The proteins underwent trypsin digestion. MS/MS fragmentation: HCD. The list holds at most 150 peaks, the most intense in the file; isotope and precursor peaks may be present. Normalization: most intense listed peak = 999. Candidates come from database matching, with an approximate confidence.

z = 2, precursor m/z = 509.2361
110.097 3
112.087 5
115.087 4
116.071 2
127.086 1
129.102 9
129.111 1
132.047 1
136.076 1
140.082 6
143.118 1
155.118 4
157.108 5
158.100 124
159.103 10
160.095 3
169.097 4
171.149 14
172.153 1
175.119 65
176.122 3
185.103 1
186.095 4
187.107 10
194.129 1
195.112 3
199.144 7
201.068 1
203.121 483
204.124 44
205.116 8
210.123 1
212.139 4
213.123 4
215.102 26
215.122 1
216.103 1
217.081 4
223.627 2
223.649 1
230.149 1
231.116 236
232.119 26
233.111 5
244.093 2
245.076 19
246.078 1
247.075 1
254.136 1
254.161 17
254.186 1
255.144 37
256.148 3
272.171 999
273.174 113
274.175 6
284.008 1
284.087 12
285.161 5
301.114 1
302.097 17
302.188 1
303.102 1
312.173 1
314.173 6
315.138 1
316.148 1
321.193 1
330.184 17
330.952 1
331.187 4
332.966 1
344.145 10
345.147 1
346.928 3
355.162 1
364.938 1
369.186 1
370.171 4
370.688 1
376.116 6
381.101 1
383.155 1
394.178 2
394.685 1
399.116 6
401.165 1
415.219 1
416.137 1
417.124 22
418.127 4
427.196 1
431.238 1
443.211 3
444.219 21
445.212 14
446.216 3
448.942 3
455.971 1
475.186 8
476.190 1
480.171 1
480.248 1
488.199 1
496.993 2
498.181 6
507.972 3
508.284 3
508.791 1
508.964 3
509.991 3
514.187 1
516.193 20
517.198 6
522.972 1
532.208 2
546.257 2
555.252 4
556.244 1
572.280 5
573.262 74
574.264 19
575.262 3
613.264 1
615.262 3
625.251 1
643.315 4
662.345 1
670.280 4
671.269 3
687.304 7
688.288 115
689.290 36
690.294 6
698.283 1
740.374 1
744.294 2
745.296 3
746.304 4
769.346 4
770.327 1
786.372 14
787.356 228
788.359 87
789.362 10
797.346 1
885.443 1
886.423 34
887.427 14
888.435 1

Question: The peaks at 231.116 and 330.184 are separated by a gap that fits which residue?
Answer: That is a gap of 99.068, so it matches valine (V) (residue mass 99.068).

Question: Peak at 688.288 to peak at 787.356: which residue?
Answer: The gap amounts to 99.068; the matching residue is valine (V) at residue mass 99.068.

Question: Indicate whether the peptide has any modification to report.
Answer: Yes, this peptide carries deamidation on Q5.

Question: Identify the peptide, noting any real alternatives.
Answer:
1. MVVDQ[Deamidated]GDPR, near certain, 99%

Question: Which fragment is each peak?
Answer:
* 112.09 = R-NH3 immonium
* 157.11 = y1-H2O
* 171.15 = internal VV-CO
* 172.15 = internal VV-CO iso1
* 175.12 = y1
* 176.12 = y1 iso1
* 187.11 = internal VD-CO
* 199.14 = internal VV
* 203.12 = a2
* 204.12 = a2 iso1
* 215.10 = internal VD
* 216.10 = internal VD iso1
* 217.08 = internal DQ[Deamidated]-CO
* 231.12 = b2
* 232.12 = b2 iso1
* 245.08 = internal DQ[Deamidated]
* 246.08 = internal DQ[Deamidated] iso1
* 254.16 = y2-H2O
* 255.14 = y2-NH3
* 256.15 = y2-NH3 iso1
* 272.17 = y2
* 273.17 = y2 iso1
* 274.18 = y2 iso2
* 302.10 = internal DQ[Deamidated]G
* 302.19 = a3
* 303.10 = internal DQ[Deamidated]G iso1
* 312.17 = b3-H2O
* 314.17 = internal VVD
* 330.18 = b3
* 331.19 = b3 iso1
* 344.15 = internal VDQ[Deamidated]
* 345.15 = internal VDQ[Deamidated] iso1
* 369.19 = y3-H2O
* 370.17 = y3-NH3
* 394.18 = y7++
* 401.17 = internal VDQ[Deamidated]G
* 417.12 = internal DQ[Deamidated]GD
* 418.13 = internal DQ[Deamidated]GD iso1
* 427.20 = b4-H2O
* 443.21 = internal VVDQ[Deamidated]
* 444.22 = y4
* 445.21 = b4
* 446.22 = b4 iso1
* 555.25 = y5-H2O
* 556.24 = b5-H2O
* 573.26 = y5
* 574.26 = y5 iso1
* 575.26 = y5 iso2
* 613.26 = b6-H2O
* 670.28 = y6-H2O
* 688.29 = y6
* 689.29 = y6 iso1
* 690.29 = y6 iso2
* 746.30 = b7
* 769.35 = y7-H2O
* 770.33 = y7-NH3
* 787.36 = y7
* 788.36 = y7 iso1
* 789.36 = y7 iso2
* 886.42 = y8
* 887.43 = y8 iso1
* 888.44 = y8 iso2

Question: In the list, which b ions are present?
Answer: b2, b3, b4 and b7.

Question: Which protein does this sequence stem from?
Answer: Serine/threonine-protein kinase PAK 6 (PAK6, Q9NQU5), residues 396 to 404.

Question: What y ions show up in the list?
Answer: y1, y2, y4, y5, y6, y7 and y8.

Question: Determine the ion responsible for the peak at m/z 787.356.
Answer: m/z 787.356 is identified as y7, representing the last 7 residues (VDQGDPR), charge 1+.